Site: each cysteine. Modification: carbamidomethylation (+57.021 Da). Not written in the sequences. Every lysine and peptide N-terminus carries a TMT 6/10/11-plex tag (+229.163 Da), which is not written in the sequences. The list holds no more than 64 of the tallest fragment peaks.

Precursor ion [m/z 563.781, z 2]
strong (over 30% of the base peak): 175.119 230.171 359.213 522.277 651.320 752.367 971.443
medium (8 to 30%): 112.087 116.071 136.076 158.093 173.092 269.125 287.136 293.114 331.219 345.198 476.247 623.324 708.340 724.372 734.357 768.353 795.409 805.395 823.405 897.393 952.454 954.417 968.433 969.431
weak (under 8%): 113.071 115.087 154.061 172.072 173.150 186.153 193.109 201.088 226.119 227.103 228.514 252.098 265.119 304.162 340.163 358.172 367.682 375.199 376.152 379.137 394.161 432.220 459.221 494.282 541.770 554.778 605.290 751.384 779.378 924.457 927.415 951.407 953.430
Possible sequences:
1) EYETAER - 99%
Elemental formula: C45[13C]4H76N11[15N]O18; Theoretical neutral mass: 1125.5505 Da; Matched intensity: 70%; Precursor neutral mass: 1125.547 Da; Residues whose order the peaks leave open: none
Peak assignments: 175.119 [y1]; 304.162 [y2]; 375.199 [y3]; 476.247 [y4]; 605.290 [y5]; 768.353 [y6]; 359.213 [b1]; 522.277 [b2]; 651.320 [b3]; 752.367 [b4]; 823.405 [b5]; 952.454 [b6]; 158.093 [y1-17]; 287.136 [y2-17]; 358.172 [y3-17]; 459.221 [y4-17]; 734.357 [b4-18]; 805.395 [b5-18]; 331.219 [a1]; 494.282 [a2]; 623.324 [a3]; 724.372 [a4]; 795.409 [a5]; 924.457 [a6]; 554.778 [prec-18^2+]; 173.092 [TA internal]; 201.088 [AE internal]; 265.119 [YE-28 internal]; 293.114 [YE internal]; 376.152 [YET-18 internal]; 394.161 [YET internal]; 112.087 [R-17 immonium]; 136.076 [Y immonium]; 230.171 [intact tag]

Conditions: Origin (species): Saccharomyces cerevisiae. The protease here was trypsin. Data acquired on Q Exactive.